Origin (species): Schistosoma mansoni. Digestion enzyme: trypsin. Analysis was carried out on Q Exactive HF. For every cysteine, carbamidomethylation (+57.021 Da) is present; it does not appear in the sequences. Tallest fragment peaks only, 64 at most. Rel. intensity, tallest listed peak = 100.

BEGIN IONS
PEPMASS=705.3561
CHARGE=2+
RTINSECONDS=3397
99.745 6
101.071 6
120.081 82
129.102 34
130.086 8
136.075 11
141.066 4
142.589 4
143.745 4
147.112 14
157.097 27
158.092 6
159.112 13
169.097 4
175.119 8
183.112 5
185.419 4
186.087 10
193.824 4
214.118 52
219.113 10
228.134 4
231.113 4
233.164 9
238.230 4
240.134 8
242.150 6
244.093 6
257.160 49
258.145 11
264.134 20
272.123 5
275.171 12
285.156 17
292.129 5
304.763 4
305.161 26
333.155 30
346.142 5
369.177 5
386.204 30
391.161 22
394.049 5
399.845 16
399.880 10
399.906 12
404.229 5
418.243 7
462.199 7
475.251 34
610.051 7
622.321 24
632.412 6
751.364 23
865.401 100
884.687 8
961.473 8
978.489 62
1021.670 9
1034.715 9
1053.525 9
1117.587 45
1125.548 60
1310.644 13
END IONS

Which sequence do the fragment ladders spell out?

At charge 2+, a precursor m/z of 705.3561 gives a neutral mass of 1408.698 Da.

y series, read from the C-terminus, starting from water plus a proton (19.018):
y1 147.112: +128.094 = K
y2 275.171: +128.059 = Q
y4 475.251: +200.080 = a gap (could be A + E, in either order)
y5 622.321: +147.070 = F
y6 751.364: +129.043 = E
y7 865.401: +114.037 = N
y8 978.489: +113.088 = L/I
y9 1125.548: +147.059 = F
y? 1310.644: +185.096 = a gap (could be A + N, or G + Q, in either order)
Step from the last y ion to MH+: 99.06 = V

The b series goes from the N-terminus, and its starting value is a proton (1.007):
b? 157.097: +156.090 = a gap (could be R, or G + V, in either order)
b? 214.118: +57.021 = G
b? 285.156: +71.038 = A

From b 157.097, y 1310.644 and the neutral mass: 57.03 = G

So far the sequence reads VGGAFLNEF[200.080 Da]QK, with masses in place of the unread parts. Each L may be isoleucine.

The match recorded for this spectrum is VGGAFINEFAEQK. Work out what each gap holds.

200.080: AE, 200.080 by calculation
Whole peptide: calculated 1408.699 Da, measured 1408.698.

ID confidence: near certain, 99%
Ions assigned:
immonium Q 101.071
immonium F 120.081
a(2) 129.102
y(1)-17 130.086
y(1) 147.112
b(2) 157.097
int GGA 186.087
b(3) 214.118
int AF 219.113
int IN 228.134
int NE 244.093
y(2)-18 257.160
y(2)-17 258.145
y(2) 275.171
b(4) 285.156
int GGAF 333.155
y(3)-18 386.204
int NEF 391.161
int NEFA 462.199
y(4) 475.251
y(5) 622.321
y(6) 751.364
y(7) 865.401
y(8)-17 961.473
y(8) 978.489
y(9) 1125.548
y(12) 1310.644